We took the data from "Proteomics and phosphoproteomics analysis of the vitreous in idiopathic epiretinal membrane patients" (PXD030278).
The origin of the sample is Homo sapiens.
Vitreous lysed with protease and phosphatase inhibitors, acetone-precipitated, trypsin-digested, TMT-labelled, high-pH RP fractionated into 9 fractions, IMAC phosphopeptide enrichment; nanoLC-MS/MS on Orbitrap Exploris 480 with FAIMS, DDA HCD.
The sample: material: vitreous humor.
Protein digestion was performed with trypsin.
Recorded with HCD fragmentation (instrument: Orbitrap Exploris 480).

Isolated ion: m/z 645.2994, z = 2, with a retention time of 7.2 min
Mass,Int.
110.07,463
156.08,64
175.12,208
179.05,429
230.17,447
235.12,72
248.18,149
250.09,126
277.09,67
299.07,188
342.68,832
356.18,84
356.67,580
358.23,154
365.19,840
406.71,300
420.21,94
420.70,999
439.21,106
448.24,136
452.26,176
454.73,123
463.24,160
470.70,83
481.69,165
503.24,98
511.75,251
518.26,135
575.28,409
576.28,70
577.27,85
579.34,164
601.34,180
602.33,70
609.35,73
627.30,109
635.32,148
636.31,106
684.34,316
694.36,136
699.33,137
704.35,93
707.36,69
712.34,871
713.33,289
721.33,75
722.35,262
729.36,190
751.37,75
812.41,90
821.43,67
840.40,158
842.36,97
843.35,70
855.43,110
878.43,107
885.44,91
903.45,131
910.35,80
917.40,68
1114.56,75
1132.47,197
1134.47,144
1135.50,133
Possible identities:
1. [+229.1629]-QC[+57.0215]GHQISAC[+57.0215]: 99%
Molecular formula: C48[13C]4H85N16[15N]O17S2; Calculated mass: 1288.5855 Da; Share of listed intensity explained: 40%; Backbone bonds with an ion: 7 of 8; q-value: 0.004; Residues the ladder does not order: I6-S7
Ion assignments: 420.70 b5 2+; 712.34 b4; 356.67 b4 2+; 110.07 immonium H; 230.17 cleaved tag; 179.05 y1; 575.28 b3; 684.34 a4; 840.40 b5; 358.23 b1; 518.26 b2; 250.09 y2; 812.41 a5